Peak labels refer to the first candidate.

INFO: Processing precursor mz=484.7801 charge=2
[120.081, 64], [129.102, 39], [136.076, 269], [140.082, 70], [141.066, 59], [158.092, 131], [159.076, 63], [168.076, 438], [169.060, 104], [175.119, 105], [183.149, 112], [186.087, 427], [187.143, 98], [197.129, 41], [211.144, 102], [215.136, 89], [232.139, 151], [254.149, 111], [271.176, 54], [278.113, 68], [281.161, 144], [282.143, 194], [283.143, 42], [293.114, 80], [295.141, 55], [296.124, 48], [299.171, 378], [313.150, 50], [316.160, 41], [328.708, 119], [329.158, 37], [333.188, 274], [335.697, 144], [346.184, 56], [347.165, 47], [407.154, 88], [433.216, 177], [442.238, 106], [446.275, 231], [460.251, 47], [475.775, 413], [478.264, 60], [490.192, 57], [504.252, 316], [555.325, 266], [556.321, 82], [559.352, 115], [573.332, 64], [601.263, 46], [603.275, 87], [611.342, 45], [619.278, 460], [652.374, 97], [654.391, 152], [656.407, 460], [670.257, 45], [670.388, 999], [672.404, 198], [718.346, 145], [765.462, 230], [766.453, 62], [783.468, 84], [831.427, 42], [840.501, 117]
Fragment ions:
  573.332 y5
  670.388 y6 +P
  335.697 y6²⁺
  783.468 y7 +L
  186.087 b2 +QG
  299.171 b3 +L
  129.102 y1-H2O
  555.325 y5-H2O
  652.374 y6-H2O
  765.462 y7-H2O
  168.076 b2-H2O
  169.060 b2-NH3
  281.161 b3-H2O
  282.143 b3-NH3
  158.092 a2
  271.176 a3
  475.775 prec-H2O²⁺
  183.149 LP-CO internal
  211.144 LP internal
Sequence: QGLPNSPKK (95%)
PTMs: none
Precursor error: +0.6 ppm
Share of listed intensity explained: 46%
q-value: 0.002
Protein match: Origin of replication complex subunit 3 (ORC3, Q6E7H0)
Protein positions: 535-543
Precursor neutral mass: 967.546 Da
Order not fixed by the main ion series: Q1-G2, N5-K9

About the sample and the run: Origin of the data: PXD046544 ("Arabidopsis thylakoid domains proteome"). Organism(s): Arabidopsis thaliana. The sample: strain: Col-0; genotype: wild type; material: thylakoid grana fraction. Digested with trypsin. The spectra come from Q Exactive, and fragmentation was by HCD.